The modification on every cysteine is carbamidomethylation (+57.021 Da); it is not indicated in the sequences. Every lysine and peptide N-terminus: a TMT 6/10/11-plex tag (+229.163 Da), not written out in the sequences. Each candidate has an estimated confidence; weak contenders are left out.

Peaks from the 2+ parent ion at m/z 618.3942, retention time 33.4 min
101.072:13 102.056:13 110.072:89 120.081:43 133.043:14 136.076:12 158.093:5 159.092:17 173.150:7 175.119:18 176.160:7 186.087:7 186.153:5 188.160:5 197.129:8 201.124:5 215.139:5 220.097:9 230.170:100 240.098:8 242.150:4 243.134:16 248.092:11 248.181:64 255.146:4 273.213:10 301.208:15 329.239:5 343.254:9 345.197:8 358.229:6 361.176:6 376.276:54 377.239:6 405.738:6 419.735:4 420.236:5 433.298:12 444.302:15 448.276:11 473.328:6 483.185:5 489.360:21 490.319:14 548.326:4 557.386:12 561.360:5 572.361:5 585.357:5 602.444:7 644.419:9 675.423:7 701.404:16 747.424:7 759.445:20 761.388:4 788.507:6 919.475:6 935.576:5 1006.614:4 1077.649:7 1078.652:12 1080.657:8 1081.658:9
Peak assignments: 230.170 -> whole tag, 376.276 -> y1, 120.081 -> imm(F), 489.360 -> y2, 301.208 -> b1, 102.056 -> imm(E), 448.276 -> b2, 273.213 -> a1, 675.423 -> y4, 747.424 -> b5, 788.507 -> y5, 935.576 -> y6, 561.360 -> b3
Possible identities:
- AFLGELK (confidence 0.90)
Precursor error: +3.8 ppm
Bonds covered: 5 of 6
Source protein: DNA-dependent protein kinase catalytic subunit (PRKDC, P78527)
Organism: Homo sapiens
Precursor neutral mass: 1234.774 Da
Stretches of unproven order: G4-E5

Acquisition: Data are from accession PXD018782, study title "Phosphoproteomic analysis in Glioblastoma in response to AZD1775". The sample derives from Homo sapiens. Peptides were produced with trypsin as the protease. Fragmentation used: HCD.